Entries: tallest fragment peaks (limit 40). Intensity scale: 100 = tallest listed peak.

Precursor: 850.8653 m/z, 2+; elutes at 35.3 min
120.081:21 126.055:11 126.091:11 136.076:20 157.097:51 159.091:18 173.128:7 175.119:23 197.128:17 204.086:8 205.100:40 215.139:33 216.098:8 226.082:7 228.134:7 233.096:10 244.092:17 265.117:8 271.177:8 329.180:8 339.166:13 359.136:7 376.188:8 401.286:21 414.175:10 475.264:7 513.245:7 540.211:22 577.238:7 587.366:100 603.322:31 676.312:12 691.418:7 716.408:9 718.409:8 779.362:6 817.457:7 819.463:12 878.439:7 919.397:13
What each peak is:
y4	540.211
y2-CH4SO	265.117
b3-H2O	339.166
a2	215.139
a3	329.180
imm F	120.081
imm Y	136.076
Candidate: EINEYEFHVPNM(+15.99)Y
Confidence in the match: 55%
Observed mass: 1699.716 Da

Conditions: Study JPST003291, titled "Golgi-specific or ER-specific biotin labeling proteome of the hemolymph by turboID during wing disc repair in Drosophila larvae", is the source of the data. The sample was sourced from Drosophila melanogaster. Enzymatic digestion was performed using trypsin. Mass spectrometer Q Exactive, fragmentation HCD.